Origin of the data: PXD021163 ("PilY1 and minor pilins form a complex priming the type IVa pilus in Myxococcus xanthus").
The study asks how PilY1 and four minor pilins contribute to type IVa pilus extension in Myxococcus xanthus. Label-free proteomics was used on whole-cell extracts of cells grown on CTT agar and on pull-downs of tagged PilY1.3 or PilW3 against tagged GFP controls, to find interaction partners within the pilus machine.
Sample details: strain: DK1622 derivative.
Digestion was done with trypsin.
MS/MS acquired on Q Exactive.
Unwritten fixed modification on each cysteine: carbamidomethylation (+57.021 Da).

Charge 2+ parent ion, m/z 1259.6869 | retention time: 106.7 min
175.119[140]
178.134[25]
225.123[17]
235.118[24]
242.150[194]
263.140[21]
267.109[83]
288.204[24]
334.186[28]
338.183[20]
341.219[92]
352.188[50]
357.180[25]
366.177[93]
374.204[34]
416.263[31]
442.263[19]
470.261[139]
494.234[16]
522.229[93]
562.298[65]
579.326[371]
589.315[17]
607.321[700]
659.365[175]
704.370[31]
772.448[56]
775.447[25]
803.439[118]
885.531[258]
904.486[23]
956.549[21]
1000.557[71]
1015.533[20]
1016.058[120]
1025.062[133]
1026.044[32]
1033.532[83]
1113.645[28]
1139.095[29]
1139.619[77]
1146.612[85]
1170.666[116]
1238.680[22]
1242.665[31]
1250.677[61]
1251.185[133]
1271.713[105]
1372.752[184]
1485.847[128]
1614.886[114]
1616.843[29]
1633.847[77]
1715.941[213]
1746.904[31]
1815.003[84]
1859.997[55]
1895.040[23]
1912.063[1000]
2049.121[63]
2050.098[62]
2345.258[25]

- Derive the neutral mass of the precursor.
  2517.359 Da, the result of (m/z minus 1.00728) times 2.

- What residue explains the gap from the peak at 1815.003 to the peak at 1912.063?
  Taking the difference yields 97.060, in agreement with proline (P), residue mass 97.053.

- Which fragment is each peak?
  [(175.12, "y1 +R"), (288.20, "y2 +L"), (416.26, "y3 +Q"), (659.37, "y5 +GW"), (772.45, "y6 +I"), (885.53, "y7 +L"), (1000.56, "y8 +D"), (1113.65, "y9 +L"), (1170.67, "y10 +G"), (1271.71, "y11 +T"), (1372.75, "y12 +T"), (1485.85, "y13 +L"), (1614.89, "y14 +E"), (1715.94, "y15 +T"), (1815.00, "y16 +V"), (1912.06, "y17 +P"), (2049.12, "y18 +H"), (1025.06, "y18^2"), (242.15, "b2 +LQ"), (341.22, "b3 +V"), (470.26, "b4 +E"), (607.32, "b5 +H"), (704.37, "b6 +P"), (803.44, "b7 +V"), (904.49, "b8 +T"), (1033.53, "b9 +E"), (1146.61, "b10 +L"), (1633.85, "b15"), (1860.00, "b17 +LI"), (1895.04, "y17-NH3"), (1016.06, "y18-H2O^2"), (225.12, "b2-NH3"), (589.32, "b5-H2O"), (1015.53, "b9-H2O"), (579.33, "a5"), (775.45, "a7"), (1250.68, "precursor-H2O^2"), (1251.19, "precursor-NH3^2"), (235.12, "int HP"), (267.11, "int EH"), (334.19, "int HPV"), (357.18, "int QVE"), (366.18, "int VEH"), (494.23, "int QVEH")]

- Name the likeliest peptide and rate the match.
  LQVEHPVTELTTGLDLIGWQLR
Estimated probability: 99%
Could also be: none

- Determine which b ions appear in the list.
  b2, b3, b4, b5, b6, b7, b8, b9, b10, b15 and b17.

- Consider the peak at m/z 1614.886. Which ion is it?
  m/z 1614.886 is labelled y14, which refers to the last 14 residues (ELTTGLDLIGWQLR), charge 1+.